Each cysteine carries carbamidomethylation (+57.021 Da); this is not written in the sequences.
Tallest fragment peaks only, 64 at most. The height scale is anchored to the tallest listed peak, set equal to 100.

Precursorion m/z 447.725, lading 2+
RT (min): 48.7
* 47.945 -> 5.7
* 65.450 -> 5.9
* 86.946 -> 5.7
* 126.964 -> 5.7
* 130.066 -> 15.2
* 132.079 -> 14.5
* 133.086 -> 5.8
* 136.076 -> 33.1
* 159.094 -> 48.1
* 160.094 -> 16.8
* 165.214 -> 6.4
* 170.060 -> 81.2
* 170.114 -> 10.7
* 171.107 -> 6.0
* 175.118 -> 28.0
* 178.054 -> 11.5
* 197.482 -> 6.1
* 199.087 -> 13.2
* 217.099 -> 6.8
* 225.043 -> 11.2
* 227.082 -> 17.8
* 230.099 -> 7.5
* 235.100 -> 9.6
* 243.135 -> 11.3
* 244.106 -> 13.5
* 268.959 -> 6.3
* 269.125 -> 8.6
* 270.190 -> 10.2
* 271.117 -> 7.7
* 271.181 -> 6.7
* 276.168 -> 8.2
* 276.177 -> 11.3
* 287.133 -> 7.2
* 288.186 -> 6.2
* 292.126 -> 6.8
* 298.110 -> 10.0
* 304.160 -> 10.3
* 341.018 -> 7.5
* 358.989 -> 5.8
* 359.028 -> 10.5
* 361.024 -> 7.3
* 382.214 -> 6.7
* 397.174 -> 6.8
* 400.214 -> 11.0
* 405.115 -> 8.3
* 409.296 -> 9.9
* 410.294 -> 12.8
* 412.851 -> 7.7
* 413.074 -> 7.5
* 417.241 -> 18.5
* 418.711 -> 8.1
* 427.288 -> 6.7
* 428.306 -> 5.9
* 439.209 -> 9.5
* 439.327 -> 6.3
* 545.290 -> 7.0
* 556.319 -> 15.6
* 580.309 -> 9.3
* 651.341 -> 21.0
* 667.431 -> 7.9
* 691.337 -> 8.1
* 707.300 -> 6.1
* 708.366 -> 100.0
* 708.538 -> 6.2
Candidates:
1. WGAYLER - 0.99
Mods: none | Calculated mass: 893.4396 Da | Cleavages seen: 6 of 6 | Protein's organism: Chlamydomonas reinhardtii | Residues whose order the peaks leave open: none
Interpreted peaks: 136.076 Y immonium, 159.094 W immonium, 175.118 y1, 244.106 b2, 287.133 y2-NH3, 292.126 internal-GAY, 304.160 y2, 400.214 y3-NH3, 417.241 y3, 439.209 parent-NH3²⁺, 580.309 y4, 651.341 y5, 691.337 y6-NH3, 708.366 y6

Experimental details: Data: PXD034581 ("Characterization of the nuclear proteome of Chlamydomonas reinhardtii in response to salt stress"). The sample is from Chlamydomonas reinhardtii. Sample conditions: strain: CC-503 cw92 mt+; material: cells; extract: nuclear proteins; medium: TAP medium; time: 24 h. Digest: trypsin. Mass spectrometer: maXis.